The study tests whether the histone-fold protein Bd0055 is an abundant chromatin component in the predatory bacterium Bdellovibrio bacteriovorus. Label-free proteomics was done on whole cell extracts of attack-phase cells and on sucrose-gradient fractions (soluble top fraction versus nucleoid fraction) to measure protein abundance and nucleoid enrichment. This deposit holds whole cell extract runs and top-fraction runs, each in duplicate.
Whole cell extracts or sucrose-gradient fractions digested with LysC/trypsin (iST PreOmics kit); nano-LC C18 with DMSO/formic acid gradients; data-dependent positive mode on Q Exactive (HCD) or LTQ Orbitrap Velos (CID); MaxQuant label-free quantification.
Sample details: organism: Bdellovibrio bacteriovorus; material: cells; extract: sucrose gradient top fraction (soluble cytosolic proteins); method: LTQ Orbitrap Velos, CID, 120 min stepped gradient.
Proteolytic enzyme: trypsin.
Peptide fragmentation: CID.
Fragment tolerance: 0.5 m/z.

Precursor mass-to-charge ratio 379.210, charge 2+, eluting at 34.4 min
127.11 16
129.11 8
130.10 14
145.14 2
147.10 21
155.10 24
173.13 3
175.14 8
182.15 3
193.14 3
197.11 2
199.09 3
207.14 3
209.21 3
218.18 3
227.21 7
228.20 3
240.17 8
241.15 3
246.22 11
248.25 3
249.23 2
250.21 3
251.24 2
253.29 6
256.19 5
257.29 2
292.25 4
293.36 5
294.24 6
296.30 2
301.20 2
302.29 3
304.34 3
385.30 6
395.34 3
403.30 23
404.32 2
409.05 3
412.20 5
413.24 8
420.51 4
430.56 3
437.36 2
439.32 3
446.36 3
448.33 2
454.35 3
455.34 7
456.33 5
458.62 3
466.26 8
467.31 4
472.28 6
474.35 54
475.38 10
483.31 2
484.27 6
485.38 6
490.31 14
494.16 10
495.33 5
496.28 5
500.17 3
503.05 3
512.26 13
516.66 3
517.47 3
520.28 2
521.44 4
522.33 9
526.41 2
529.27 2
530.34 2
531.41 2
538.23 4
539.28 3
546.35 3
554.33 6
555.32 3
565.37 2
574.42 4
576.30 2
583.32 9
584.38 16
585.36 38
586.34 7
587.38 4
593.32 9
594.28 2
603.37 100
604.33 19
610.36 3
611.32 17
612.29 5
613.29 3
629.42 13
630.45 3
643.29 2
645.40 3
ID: GPEEVVK (confidence 0.95)
Mods: none
Elemental formula: C33H56N8O12
Share of listed intensity explained: 54%
Source protein: DNA ligase (ligA, Q6MRL9)
Protein positions: 282-288
Species: Bdellovibrio bacteriovorus
Measured neutral mass: 756.405 Da
Marked peaks: 127.11: a2; 129.11: y1-H2O; 130.10: y1-NH3; 147.10: y1; 155.10: b2; 246.22: y2; 256.19: a3; 413.24: b4; 474.35: y4; 475.38: y4 iso1; 494.16: b5-H2O; 495.33: b5-H2O iso1; 512.26: b5; 583.32: a6; 585.36: y5-H2O; 593.32: b6-H2O; 594.28: b6-H2O iso1; 603.37: y5; 604.33: y5 iso1; 611.32: b6; 612.29: b6 iso1